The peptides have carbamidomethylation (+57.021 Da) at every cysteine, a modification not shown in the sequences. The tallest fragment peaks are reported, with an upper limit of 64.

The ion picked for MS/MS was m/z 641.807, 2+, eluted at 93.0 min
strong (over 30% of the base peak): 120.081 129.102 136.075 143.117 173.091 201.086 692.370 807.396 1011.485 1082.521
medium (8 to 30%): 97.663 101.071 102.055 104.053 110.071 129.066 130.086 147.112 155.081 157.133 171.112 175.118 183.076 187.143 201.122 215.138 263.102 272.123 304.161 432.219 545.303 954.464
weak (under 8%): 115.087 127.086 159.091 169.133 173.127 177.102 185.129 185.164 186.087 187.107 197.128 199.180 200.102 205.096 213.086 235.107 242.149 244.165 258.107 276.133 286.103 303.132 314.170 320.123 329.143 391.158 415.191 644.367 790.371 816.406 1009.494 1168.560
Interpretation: AQ[Deamidated]AGFDFLQER (98%)
Chemical formula: C57H83N15O19
Intensity explained: 66%
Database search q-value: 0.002
Precursor neutral mass: 1281.599 Da
Fragment matches:
b2 201.086
imm. F 120.081
a2 173.091
y5 692.370
y6 807.396
y8 1011.485
y9 1082.521
y1 175.118
y4 545.303
imm. E 102.055
y3 432.219
y7 954.464
b3 272.123
y2 304.161
internal FD 263.102
imm. Q 101.071
internal AG 129.066
b2-H2O 183.076
internal GF-CO 177.102
internal AGFD 391.158
internal GFD 320.123
internal FD-CO 235.107
internal AGF 276.133
b4 329.143
internal LQ 242.149
y3-NH3 415.191
internal QE 258.107
internal GF 205.096
y6-NH3 790.371

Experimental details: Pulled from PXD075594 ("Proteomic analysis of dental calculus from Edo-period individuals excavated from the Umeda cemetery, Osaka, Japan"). The sample: organism: Homo sapiens; material: dental calculus (archaeological). The digesting enzyme was trypsin. Data were collected with HCD fragmentation on Q Exactive Plus.